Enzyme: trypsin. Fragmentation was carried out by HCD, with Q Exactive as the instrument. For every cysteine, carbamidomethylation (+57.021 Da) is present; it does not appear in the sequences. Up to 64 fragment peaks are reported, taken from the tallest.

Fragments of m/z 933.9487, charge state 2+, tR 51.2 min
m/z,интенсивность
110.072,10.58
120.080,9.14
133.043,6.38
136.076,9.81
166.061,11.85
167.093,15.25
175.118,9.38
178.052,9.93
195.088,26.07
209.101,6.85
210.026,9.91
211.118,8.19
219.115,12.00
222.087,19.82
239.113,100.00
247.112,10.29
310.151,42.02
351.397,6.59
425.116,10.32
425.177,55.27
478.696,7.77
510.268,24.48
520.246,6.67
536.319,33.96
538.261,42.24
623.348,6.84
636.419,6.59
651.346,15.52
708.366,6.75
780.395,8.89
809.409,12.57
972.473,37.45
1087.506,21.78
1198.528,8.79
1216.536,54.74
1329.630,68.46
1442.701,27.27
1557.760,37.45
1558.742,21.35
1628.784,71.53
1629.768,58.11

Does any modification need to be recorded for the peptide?
No reportable modification.

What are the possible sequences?
THADIIEDYTGDFITR (high, 99%)

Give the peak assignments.
175.118 y1, 536.319 y4, 708.366 y6, 809.409 y7, 972.473 y8, 1087.506 y9, 1329.630 y11, 1442.701 y12, 1557.760 y13, 1628.784 y14, 239.113 b2, 310.151 b3, 425.177 b4, 538.261 b5, 651.346 b6, 780.395 b7, 1216.536 b11, 520.246 b5-18, 1198.528 b11-18, 211.118 a2, 510.268 a5, 623.348 a6, 209.101 internal HA, 110.072 H immonium, 120.080 F immonium, 136.076 Y immonium

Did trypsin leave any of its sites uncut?
Count: 0.